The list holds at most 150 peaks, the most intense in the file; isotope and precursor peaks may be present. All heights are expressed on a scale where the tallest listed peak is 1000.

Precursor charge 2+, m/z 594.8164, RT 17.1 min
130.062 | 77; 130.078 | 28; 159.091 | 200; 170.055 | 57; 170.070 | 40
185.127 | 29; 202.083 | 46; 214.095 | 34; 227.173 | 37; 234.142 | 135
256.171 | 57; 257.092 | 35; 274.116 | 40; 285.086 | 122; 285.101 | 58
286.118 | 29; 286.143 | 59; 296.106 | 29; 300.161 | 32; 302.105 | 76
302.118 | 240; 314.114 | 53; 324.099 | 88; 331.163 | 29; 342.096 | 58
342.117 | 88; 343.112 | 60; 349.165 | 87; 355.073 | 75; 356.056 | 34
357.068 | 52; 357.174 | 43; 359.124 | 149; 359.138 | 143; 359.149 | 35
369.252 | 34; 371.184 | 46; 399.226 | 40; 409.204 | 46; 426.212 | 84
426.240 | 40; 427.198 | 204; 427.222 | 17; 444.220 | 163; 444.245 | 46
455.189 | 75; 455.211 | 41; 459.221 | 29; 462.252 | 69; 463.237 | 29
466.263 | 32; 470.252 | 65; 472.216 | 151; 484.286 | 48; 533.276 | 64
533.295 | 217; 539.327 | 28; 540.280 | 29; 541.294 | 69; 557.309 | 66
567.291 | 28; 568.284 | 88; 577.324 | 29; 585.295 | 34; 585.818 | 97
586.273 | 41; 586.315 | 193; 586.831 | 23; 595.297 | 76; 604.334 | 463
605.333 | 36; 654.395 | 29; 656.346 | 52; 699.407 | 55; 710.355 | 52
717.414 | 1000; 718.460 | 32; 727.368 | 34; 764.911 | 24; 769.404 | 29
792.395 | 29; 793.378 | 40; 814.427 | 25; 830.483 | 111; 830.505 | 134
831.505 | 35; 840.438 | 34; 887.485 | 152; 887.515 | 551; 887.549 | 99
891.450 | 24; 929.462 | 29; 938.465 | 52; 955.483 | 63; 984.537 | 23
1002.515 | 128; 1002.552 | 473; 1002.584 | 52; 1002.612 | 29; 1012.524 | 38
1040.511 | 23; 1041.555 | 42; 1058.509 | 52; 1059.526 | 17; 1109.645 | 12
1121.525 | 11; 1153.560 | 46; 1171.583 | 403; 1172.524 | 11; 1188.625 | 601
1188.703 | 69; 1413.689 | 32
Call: WDGILAALDSK
Confidence in the match: near certain
PTMs: none | Chemical formula: C54H85N13O17 | Error: -0.3 ppm | Explained intensity: 56% | Bond coverage: 9 of 10 | Neutral mass: 1187.618 Da
Identified fragments:
ion	m/z
y7	717.414
parent	1188.625
y9	887.515
y10	1002.552
y6	604.334
b2	302.118
y5	533.295
W immonium	159.091
parent-NH3++	586.315
a4	444.220
b4	472.216
b3	359.138
y2	234.142
y8	830.505
parent-H2O++	585.818
y3	349.165
y4	462.252
a5	557.309
b9	955.483
y7-H2O	699.407
b6	656.346
y4-H2O	444.245
a2	274.116
DGIL internal	399.226
IL internal	227.173
y6 iso1	605.333
y8 iso1	831.505
ILAA internal	369.252
b5	585.295
b7	727.368
LA internal	185.127
y3-H2O	331.163
b5-H2O	567.291
y10-H2O	984.537

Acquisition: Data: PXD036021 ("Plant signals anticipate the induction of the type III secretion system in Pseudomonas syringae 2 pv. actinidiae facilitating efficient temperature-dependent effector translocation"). Sample from Pseudomonas syringae. Recorded for this sample: material: culture supernatant (secretome); medium: hrp-inducing minimal medium (HIM). Digested with trypsin. Instrument of acquisition: TripleTOF 5600.